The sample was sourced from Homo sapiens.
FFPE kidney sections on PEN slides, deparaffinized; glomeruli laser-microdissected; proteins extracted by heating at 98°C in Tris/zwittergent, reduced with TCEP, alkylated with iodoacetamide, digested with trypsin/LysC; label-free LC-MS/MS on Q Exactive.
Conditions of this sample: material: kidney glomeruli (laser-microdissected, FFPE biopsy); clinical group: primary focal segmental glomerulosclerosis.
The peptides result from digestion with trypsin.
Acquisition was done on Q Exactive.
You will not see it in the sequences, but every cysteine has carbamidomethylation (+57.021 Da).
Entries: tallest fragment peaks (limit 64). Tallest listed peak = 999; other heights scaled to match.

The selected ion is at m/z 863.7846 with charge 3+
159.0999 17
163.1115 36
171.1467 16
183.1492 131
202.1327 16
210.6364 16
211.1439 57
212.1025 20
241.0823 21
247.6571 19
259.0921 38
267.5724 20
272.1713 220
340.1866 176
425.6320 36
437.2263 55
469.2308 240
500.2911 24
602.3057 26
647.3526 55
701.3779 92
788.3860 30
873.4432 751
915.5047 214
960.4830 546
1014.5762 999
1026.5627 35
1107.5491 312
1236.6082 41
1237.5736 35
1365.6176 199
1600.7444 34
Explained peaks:
183.1492 → PI-28 internal
211.1439 → PI internal
241.0823 → EE-18 internal
259.0921 → EE internal
272.1713 → y2
340.1866 → PIE internal
437.2263 → y7^2
469.2308 → PIEE internal
500.2911 → y4
602.3057 → b5
647.3526 → y5
701.3779 → b6
788.3860 → y13^2
873.4432 → y7
915.5047 → b8
960.4830 → y8
1014.5762 → b9
1107.5491 → y9
1236.6082 → y10
1365.6176 → y11
Candidate sequences: {"FFLHGVTLVPIEEFSPEFVEPR": 0.99}
Modified residues: none
Formula: C125H181N27O33
Monoisotopic mass: 2588.3315 Da
Error: +0.2 ppm
Matched intensity: 93%
Bond coverage: 12 of 21
Order not fixed by the main ion series: F1-G5, T7-L8, P10-I11, P16-E17, V19-E20, P21-R22